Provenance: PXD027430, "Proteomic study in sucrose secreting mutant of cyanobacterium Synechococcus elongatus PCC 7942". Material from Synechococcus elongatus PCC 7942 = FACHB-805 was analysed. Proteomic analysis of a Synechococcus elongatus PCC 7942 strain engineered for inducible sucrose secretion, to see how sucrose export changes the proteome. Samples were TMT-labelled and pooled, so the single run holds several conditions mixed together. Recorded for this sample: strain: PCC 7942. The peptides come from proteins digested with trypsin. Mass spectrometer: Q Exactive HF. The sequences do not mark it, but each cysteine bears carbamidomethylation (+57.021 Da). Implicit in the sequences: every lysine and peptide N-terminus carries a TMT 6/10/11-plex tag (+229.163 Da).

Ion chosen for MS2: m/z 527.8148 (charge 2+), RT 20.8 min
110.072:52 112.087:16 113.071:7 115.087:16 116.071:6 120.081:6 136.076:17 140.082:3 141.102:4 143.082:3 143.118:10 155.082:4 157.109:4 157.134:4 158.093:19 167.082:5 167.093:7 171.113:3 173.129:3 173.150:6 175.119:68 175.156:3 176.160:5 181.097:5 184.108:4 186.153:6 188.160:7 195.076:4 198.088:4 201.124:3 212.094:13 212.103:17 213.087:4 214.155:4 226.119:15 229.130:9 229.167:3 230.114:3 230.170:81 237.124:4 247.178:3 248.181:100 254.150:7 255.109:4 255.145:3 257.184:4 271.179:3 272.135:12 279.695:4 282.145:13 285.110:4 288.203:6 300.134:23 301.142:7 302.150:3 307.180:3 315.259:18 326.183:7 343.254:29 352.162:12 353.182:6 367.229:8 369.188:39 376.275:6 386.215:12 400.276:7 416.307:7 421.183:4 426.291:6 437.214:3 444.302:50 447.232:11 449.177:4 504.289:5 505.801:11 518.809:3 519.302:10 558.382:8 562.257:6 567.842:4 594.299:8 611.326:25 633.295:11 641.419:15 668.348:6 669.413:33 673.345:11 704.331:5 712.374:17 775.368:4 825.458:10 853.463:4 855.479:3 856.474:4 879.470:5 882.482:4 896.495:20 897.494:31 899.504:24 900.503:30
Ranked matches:
  LTPQPNR (confidence 80%)
Measured neutral mass: 1053.615 Da
Matched peaks: [(112.09, "immonium R-NH3"), (157.11, "y1-H2O"), (158.09, "y1-NH3"), (175.12, "y1"), (230.17, "intact tag"), (272.14, "y2-NH3"), (315.26, "a1"), (343.25, "b1"), (369.19, "y3-NH3"), (386.22, "y3"), (416.31, "a2"), (426.29, "b2-H2O"), (437.21, "internal PQPN"), (444.30, "b2"), (518.81, "parent-H2O++"), (519.30, "parent-NH3++"), (594.30, "y5-NH3"), (611.33, "y5"), (641.42, "a4"), (669.41, "b4"), (712.37, "y6")]